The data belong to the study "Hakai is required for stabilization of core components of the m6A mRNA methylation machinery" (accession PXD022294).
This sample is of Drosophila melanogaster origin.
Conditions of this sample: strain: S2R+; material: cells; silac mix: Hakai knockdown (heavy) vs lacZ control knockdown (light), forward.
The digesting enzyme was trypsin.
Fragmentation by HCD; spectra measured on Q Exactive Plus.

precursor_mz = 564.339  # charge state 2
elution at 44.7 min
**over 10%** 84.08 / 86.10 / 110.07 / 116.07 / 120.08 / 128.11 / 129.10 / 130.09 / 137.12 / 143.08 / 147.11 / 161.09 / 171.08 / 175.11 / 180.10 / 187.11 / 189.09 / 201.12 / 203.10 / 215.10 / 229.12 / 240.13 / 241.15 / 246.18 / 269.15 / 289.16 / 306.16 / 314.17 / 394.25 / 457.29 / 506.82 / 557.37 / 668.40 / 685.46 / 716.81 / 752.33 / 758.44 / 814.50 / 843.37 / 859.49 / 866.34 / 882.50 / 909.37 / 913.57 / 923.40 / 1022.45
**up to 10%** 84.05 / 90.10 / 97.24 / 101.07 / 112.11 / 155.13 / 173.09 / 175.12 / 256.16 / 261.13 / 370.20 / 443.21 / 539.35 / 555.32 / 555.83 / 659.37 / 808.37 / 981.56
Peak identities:
147.11,y1
246.18,y2
557.37,y5
685.46,y6
814.50,y7
913.57,y8
457.29,y8 2+
506.82,y9 2+
215.10,b2
314.17,b3
443.21,b4
882.50,b8
981.56,b9
129.10,y1-H2O
130.09,y1-NH3
539.35,y5-H2O
187.11,a2
555.83,precursor-NH3 2+
201.12,internal VE-CO
229.12,internal VE
84.05,E-H2O immonium
84.08,K-NH3 immonium
86.10,L/I immonium
Proposed peptide: DVVEKPTIVK (99%)
Theoretical neutral mass: 1126.6598 Da
Explained intensity: 56%
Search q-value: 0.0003
Protein match: Regulator of chromosome condensation (Rcc1, P25171)
Protein positions: 332-341
Precursor neutral mass: 1126.663 Da
Stretches of unproven order: P6-I8